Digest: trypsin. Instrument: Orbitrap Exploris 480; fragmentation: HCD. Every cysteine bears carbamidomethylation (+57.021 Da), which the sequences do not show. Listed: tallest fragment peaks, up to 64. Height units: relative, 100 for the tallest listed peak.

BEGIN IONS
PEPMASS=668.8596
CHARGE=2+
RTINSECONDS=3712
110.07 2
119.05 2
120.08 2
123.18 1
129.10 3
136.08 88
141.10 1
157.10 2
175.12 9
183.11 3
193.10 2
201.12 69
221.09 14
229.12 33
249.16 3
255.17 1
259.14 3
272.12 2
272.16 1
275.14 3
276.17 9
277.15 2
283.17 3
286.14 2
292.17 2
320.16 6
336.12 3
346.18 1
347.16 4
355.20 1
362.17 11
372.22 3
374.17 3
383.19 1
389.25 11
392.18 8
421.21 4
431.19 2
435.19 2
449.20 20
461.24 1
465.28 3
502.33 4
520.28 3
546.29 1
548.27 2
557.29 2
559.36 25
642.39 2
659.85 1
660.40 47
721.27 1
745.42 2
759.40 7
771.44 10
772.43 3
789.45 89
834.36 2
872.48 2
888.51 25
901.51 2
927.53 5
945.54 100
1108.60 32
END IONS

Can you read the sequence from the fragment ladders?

The precursor m/z of 668.8596 at charge 2+ translates to a neutral mass of 1335.705 Da.

y series (read from the C-terminus; start 19.018, water plus a proton):
y1 175.12: +156.10 = R
y2 276.17: +101.05 = T
y3 389.25: +113.08 = L/I
y4 502.33: +113.08 = L/I
y5 559.36: +57.03 = G
y6 660.40: +101.04 = T
y7 789.45: +129.05 = E
y8 888.51: +99.06 = V
y9 945.54: +57.03 = G
y10 1108.60: +163.06 = Y
Step from the final y ion to the whole peptide (MH+): 228.11 = a gap, perhaps D + L/I, or E + V, or M + P

b series, reading in from the N-terminus, initial value a proton (1.007):
b2 229.12: +228.11 = a gap, perhaps D + L/I, or E + V, or M + P
b3 392.18: +163.06 = Y
b4 449.20: +57.02 = G
b5 548.27: +99.07 = V

Result: <228.11>YGVETGLLTR, incomplete where a mass is shown. L stands for leucine or isoleucine, which have the same mass.

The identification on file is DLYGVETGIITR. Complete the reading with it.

DL accounts for the 228.11 gap (calc. 228.111).
The peptide's calculated mass is 1335.703 Da.

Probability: 0.99
Peaks accounted for:
129.10,int. GV-CO
136.08,immonium Y
157.10,int. GV
175.12,y1+
193.10,int. YG-CO
201.12,a2+
221.09,int. YG
229.12,b2+
249.16,int. LY-CO
259.14,y2-NH3+
272.16,int. TGI
276.17,y2+
277.15,int. LY
286.14,int. GVE
320.16,int. YGV
372.22,y3-NH3+
374.17,b3-H2O+
389.25,y3+
392.18,b3+
421.21,a4+
431.19,b4-H2O+
449.20,b4+
502.33,y4+
520.28,a5+
546.29,y10-NH3++
548.27,b5+
559.36,y5+
642.39,y6-H2O+
659.85,p-H2O++
660.40,y6+
771.44,y7-H2O+
789.45,y7+
888.51,y8+
927.53,y9-H2O+
945.54,y9+
1108.60,y10+